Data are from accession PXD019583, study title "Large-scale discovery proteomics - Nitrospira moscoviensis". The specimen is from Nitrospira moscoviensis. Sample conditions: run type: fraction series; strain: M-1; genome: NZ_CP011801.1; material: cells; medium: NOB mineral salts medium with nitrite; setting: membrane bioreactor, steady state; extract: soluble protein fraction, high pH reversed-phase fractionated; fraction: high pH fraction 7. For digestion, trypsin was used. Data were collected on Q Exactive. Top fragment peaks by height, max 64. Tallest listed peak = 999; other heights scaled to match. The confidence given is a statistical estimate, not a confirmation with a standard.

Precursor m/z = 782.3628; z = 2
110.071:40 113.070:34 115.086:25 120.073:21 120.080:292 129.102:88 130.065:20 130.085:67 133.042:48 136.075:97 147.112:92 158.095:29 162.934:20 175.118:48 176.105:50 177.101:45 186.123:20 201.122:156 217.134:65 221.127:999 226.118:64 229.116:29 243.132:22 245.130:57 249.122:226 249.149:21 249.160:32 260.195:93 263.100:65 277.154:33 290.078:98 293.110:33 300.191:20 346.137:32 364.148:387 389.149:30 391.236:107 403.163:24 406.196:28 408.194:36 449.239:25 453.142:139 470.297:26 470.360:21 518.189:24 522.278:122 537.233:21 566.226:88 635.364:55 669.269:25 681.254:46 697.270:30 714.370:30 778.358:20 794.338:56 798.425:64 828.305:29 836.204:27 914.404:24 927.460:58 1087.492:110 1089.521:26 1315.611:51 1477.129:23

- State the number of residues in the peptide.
  Its length is 12 residues.

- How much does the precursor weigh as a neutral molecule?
  The expression (m/z − 1.00728) × 2 evaluates to 1562.711 Da.

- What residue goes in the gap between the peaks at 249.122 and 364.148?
  Gap of 115.026 observed, consistent with residue mass 115.027 for aspartate (D).

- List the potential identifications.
  1. TFDIC[Carbamidomethyl]EYLMMLK (99%)

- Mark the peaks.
  immonium F = 120.08; y_1-H2O = 129.10; y_1-NH3 = 130.09; immonium C(cam) = 133.04; immonium Y = 136.08; y_1 = 147.11; internal DI-CO = 201.12; internal LM-CO = 217.13; a_2 = 221.13; internal DI = 229.12; internal LM = 245.13; b_2 = 249.12; internal YL-CO = 249.16; y_2 = 260.20; internal FD = 263.10; internal YL = 277.15; internal C[Carbamidomethyl]E = 290.08; internal EY = 293.11; b_3-H2O = 346.14; b_3 = 364.15; internal DIC[Carbamidomethyl] = 389.15; y_3 = 391.24; internal IC[Carbamidomethyl]E = 403.16; internal EYL = 406.20; internal YLM = 408.19; internal C[Carbamidomethyl]EY = 453.14; internal DIC[Carbamidomethyl]E = 518.19; y_4 = 522.28; internal EYLM = 537.23; internal IC[Carbamidomethyl]EY = 566.23; y_5 = 635.36; y_6 = 798.43; y_7 = 927.46; y_8 = 1087.49; y_10 = 1315.61